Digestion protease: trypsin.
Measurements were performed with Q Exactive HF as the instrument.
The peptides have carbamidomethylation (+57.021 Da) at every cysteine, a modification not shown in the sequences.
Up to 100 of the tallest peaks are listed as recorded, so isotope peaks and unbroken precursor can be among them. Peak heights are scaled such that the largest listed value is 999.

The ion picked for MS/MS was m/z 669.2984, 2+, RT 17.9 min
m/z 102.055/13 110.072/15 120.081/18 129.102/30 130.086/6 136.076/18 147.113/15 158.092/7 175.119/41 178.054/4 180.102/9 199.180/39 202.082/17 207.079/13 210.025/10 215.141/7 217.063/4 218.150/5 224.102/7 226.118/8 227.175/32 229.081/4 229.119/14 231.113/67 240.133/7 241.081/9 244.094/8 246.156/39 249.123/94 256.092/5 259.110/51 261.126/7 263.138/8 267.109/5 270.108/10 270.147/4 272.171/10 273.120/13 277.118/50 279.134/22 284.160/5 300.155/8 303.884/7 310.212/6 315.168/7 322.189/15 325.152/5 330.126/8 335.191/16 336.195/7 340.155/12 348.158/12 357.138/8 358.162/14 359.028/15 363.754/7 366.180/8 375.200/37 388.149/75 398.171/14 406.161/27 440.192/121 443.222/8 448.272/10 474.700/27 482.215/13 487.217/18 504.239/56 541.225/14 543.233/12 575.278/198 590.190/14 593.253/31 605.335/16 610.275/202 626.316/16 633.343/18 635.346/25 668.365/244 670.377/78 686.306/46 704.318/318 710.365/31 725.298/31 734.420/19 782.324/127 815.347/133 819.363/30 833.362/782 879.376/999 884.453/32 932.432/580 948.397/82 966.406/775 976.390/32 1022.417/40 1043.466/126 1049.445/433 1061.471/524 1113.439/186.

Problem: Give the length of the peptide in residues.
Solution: The peptide has 11 residues.

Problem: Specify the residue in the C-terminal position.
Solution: Arginine, written R.

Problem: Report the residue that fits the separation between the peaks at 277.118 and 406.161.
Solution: Gap of 129.043 observed, consistent with residue mass 129.043 for glutamate (E).

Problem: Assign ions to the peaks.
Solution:
ion	m/z
y1 +R	175.12
y2 +A	246.16
y3 +E	375.20
y4 +E	504.24
y5 +A	575.28
y6 +E	704.32
y7 +E	833.36
y8 +V	932.43
y9 +E	1061.47
b2 +EF	277.12
b3 +E	406.16
y1-NH3	158.09
y5-H2O 2+	279.13
y6-H2O	686.31
y7-H2O	815.35
y9-H2O	1043.47
b2-H2O	259.11
b3-H2O	388.15
b4-H2O	487.22
a1	102.06
a2	249.12
internal EV	229.12
internal EVE	358.16
immonium F	120.08

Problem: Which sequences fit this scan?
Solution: EFEVEEAEEAR
Match probability: 0.99